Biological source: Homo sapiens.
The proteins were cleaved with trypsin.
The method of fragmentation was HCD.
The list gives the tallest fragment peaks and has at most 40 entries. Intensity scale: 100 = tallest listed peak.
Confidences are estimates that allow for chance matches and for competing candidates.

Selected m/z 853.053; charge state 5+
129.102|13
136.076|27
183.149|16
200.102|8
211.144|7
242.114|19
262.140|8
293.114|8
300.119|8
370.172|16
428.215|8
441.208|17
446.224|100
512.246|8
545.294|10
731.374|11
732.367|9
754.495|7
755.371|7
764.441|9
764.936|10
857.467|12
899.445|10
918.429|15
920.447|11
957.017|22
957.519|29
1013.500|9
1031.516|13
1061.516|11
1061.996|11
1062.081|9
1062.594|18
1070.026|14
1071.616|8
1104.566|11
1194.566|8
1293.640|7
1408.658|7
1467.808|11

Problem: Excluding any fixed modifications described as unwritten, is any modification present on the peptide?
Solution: Yes (acetylation on the N-terminus).

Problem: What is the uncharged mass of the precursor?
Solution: (m/z − 1.00728) × 5 = 4260.229 Da.

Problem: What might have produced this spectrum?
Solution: (+42.01)-AQQAADKYLYVDKNFINNPLAQADWAAKKLVWVPSDK (confidence 0.99)

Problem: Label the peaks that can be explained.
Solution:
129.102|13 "y1-H2O"
136.076|27 "imm. Y"
183.149|16 "int. PL-CO"
200.102|8 "int. QA"
211.144|7 "int. PL"
242.114|19 "b2"
262.140|8 "y2"
293.114|8 "unknown"
300.119|8 "int. PSD"
370.172|16 "b3"
428.215|8 "y4-H2O"
441.208|17 "b4"
446.224|100 "y4"
512.246|8 "b5"
545.294|10 "y5"
731.374|11 "y6"
732.367|9 "unknown"
754.495|7 "unknown"
755.371|7 "b7"
764.441|9 "y13²⁺"
764.936|10 "y13²⁺ 13C"
857.467|12 "y15²⁺"
899.445|10 "b15²⁺"
918.429|15 "b8"
920.447|11 "unknown"
957.017|22 "y17²⁺"
957.519|29 "y17²⁺ 13C"
1013.500|9 "b9-H2O"
1031.516|13 "b9"
1061.516|11 "b18-NH3²⁺"
1061.996|11 "unknown"
1062.081|9 "y19²⁺"
1062.594|18 "unknown"
1070.026|14 "b18²⁺"
1071.616|8 "y9"
1104.566|11 "unknown"
1194.566|8 "b10"
1293.640|7 "b11"
1408.658|7 "b12"
1467.808|11 "unknown"

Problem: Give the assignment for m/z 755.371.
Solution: m/z 755.371 is due to b7, that is, the first 7 residues (AQQAADK), charge 1+.

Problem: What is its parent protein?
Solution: Myosin-9 (MYH9, P35579), residues 2 to 38.

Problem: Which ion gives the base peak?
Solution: The annotation at m/z 446.224 is y4, which stands for the last 4 residues (PSDK), charge 1+.

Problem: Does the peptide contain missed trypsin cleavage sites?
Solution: missed=4; after K7, K13, K28 and K29.